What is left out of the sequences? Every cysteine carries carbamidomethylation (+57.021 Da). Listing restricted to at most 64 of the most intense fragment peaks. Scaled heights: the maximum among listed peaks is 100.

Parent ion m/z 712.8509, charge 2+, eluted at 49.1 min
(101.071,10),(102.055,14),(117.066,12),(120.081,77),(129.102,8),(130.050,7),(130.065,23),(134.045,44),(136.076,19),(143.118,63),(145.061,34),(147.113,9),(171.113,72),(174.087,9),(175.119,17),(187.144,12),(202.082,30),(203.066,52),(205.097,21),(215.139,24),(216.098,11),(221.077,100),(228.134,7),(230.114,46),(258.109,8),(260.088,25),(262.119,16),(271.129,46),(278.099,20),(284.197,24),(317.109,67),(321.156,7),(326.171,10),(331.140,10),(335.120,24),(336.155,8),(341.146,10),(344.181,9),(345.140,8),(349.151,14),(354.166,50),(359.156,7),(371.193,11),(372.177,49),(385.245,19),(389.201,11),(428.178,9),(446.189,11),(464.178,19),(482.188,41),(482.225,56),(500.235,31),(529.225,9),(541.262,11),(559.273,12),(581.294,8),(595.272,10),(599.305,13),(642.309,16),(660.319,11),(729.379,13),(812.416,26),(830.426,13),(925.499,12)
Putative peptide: AVLTSQETLFGGSD, probability 99%
Calculated monoisotopic mass: 1423.6831 Da | Precursor mass error: +2.9 ppm | Intensity explained: 69% | Order taken from the database: A1-V2, S5-E7
Interpreted peaks: 101.071 imm(Q); 102.055 imm(E); 117.066 int GS-CO; 120.081 imm(F); 134.045 y1; 143.118 a2; 145.061 int GS; 171.113 b2; 187.144 int LT-CO; 202.082 int GGS; 203.066 y2-H2O; 205.097 int FG; 215.139 int LT; 216.098 int SQ; 221.077 y2; 230.114 int QE-CO; 258.109 int QE; 260.088 y3-H2O; 262.119 int FGG; 278.099 y3; 284.197 b3; 317.109 y4-H2O; 326.171 int ETL-H2O; 335.120 y4; 341.146 int QET-H2O; 344.181 int ETL; 345.140 int SQE; 349.151 int FGGS; 359.156 int QET; 385.245 b4; 446.189 int TSQE; 464.178 y5-H2O; 482.188 y5; 595.272 y6; 729.379 b7; 812.416 b8-H2O; 830.426 b8; 925.499 b9-H2O

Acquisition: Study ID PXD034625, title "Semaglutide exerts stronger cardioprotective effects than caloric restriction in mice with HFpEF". This sample is of Mus musculus origin. The sample: material: blood plasma. Digest: trypsin. Acquired with HCD fragmentation.